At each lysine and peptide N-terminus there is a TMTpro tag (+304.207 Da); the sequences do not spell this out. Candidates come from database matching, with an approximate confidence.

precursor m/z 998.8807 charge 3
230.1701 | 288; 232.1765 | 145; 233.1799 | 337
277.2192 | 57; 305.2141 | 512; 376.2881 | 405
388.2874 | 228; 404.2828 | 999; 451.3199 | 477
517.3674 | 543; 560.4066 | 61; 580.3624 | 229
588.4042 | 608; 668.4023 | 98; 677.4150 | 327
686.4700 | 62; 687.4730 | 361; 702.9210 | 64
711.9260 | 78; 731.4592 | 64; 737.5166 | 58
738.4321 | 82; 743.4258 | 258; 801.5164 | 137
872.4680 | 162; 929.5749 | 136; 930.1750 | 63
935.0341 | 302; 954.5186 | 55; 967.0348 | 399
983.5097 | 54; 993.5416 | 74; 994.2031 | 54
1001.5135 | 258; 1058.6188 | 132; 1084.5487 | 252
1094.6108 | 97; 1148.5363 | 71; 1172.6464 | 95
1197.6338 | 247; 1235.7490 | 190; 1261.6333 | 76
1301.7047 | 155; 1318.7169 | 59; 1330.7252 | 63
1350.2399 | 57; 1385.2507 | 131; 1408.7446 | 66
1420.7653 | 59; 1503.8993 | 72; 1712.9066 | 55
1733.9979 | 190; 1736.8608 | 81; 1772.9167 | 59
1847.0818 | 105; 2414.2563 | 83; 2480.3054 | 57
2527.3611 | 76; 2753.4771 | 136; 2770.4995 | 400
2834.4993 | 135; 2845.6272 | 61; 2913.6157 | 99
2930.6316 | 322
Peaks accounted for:
451.3199: y1 +K
580.3624: y2 +E
743.4258: y3 +Y
872.4680: y4 +E
1001.5135: y5 +E
1148.5363: y6 +M[Oxidation]
1261.6333: y7 +L
404.2828: b1 +V
517.3674: b2 +L
588.4042: b3 +A
687.4730: b4 +V
801.5164: b5 +N
929.5749: b6 +Q
1058.6188: b7 +E
1301.7047: b9 +NE
1733.9979: b10 +K
1847.0818: b11 +L
983.5097: y5-H2O
1084.5487: y6-CH4SO
1197.6338: y7-CH4SO
2414.2563: y15-CH4SO
2527.3611: y16-CH4SO
2480.3054: b16-CH4SO
376.2881: a1
560.4066: a3
305.2141: intact tag
Peptide matches:
#1 VLAVNQENEKLM[Oxidation]EEYEK 0.99
Formula: C113[13C]21H219N25[15N]6O42S; Precursor error: +0.0 ppm; Matched intensity: 57%; Bond coverage: 15 of 16; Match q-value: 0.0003; From protein: Alpha-actinin-3 (Actn3, O88990); Taxon: Mus musculus; Precursor neutral mass: 2993.620 Da; Order taken from the database: N8-E9

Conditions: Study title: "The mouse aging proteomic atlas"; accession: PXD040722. The sample derives from Mus musculus. Sample details: strain: C57BL/6J; genotype: wild type; mixed in run: ages 6, 15, 24 and 30 months. Proteins were subjected to digestion with trypsin. Instrument = Orbitrap Fusion Lumos.